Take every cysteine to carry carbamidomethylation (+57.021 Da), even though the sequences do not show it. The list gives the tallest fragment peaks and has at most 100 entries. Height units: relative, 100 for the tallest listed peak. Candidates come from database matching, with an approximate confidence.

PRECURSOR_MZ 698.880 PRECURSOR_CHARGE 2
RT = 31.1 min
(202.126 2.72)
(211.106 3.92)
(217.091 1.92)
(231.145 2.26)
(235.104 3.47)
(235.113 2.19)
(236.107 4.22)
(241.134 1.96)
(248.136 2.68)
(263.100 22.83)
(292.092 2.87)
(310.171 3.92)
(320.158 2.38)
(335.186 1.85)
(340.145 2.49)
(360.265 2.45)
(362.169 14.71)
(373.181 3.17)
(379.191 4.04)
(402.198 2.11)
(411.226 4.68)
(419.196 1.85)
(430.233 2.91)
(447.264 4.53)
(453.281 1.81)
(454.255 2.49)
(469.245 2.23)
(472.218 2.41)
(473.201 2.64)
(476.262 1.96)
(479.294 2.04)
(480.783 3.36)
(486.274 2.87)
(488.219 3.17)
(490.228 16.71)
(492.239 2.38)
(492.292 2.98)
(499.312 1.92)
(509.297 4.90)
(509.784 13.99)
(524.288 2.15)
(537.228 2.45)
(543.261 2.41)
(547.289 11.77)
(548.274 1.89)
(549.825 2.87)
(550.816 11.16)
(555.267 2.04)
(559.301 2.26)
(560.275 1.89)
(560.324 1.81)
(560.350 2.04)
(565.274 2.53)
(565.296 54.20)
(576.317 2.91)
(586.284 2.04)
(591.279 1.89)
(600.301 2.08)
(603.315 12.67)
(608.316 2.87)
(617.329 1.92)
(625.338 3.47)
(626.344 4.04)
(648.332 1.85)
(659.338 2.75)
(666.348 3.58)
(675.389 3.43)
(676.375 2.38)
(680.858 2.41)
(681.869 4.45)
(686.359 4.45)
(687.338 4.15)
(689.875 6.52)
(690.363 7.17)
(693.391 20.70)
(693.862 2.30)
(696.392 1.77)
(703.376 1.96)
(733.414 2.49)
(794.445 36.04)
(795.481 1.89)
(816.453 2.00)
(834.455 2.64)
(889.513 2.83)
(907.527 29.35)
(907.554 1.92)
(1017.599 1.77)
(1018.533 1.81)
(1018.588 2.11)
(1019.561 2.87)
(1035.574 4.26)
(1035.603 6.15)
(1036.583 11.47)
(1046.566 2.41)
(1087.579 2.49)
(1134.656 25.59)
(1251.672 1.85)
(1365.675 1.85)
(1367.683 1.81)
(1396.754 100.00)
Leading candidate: FDVQLTKPGTYK
Probability: 0.99
Could also be: none
Formula: C65H101N15O19
Calculated mass: 1395.7398 Da
Intensity explained: 52%
Backbone bonds with an ion: 9 of 11
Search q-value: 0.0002
Protein match: DUF4198 domain-containing protein (CCNA_03157, A0A0H3CE32)
Location: 95-106
Taxon: Caulobacter vibrioides
Residues the ladder does not order: P8-G9, Y11-K12
Matched peaks:
mz,ion
235.10,a2
263.10,b2
310.17,y2
362.17,b3
411.23,y3
472.22,b4-H2O
473.20,b4-NH3
490.23,b4
509.30,y9-H2O^2
509.78,y9-NH3^2
547.29,y5-H2O
548.27,y5-NH3
565.30,y5
586.28,b5-NH3
603.32,b5
625.34,y11^2
675.39,y6-H2O
676.38,y6-NH3
686.36,b6-H2O
687.34,b6-NH3
689.88,prec-H2O^2
690.36,prec-NH3^2
693.39,y6
794.45,y7
889.51,y8-H2O
907.53,y8
1035.57,y9
1087.58,b10
1134.66,y10

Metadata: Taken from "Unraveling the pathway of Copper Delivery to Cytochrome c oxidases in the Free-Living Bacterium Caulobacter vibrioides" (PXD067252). Taxonomy: Caulobacter vibrioides NA1000. Sample conditions: strain: NA1000; material: whole cells. Digest: trypsin. Instrument for these spectra: timsTOF Pro.